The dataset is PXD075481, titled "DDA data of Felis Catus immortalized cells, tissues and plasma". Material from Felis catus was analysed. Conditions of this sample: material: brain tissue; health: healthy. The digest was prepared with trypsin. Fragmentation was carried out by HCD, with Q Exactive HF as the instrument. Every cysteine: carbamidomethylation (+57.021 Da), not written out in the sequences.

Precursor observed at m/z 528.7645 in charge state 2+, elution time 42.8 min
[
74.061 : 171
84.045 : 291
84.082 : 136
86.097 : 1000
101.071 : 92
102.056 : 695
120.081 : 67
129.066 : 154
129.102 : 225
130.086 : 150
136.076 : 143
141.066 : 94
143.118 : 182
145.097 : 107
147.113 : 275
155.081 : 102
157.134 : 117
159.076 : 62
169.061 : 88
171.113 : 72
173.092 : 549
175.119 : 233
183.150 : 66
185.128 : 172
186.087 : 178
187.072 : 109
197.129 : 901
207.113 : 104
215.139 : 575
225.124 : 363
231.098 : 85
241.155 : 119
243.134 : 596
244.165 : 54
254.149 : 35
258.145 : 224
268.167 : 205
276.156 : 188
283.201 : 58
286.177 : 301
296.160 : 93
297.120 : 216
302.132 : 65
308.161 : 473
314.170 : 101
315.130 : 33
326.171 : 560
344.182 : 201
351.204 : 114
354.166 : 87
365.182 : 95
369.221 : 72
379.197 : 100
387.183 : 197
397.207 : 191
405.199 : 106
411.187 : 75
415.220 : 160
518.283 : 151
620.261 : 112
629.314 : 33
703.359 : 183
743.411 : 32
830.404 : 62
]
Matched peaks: 84.045: a1 | 84.082: K-17 immonium | 86.097: L/I immonium | 101.071: Q immonium | 102.056: E immonium | 129.102: y1-18 | 130.086: y1-17 | 147.113: y1 | 197.129: a2 | 207.113: b2-18 | 225.124: b2 | 258.145: y2-18 | 276.156: y2 | 297.120: internal EGQ-18 | 315.130: internal EGQ | 326.171: a3 | 354.166: b3 | 387.183: y3-18 | 405.199: y3 | 411.187: b4 | 518.283: y4 | 629.314: y5-17 | 703.359: y6
Likeliest peptide: (pyro)-QLEGQLEEK
Match confidence: confident
PTMs: cyclisation to pyroglutamate on the N-terminus
Chemical formula: C45H73N11O18
Precursor mass error: +0.9 ppm
Share of listed intensity explained: 49%
Cleavages seen: 7 of 8
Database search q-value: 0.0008
From protein: SAM domain-containing protein (PPFIA4, A0ABI7XIJ2)
Organism: Felis catus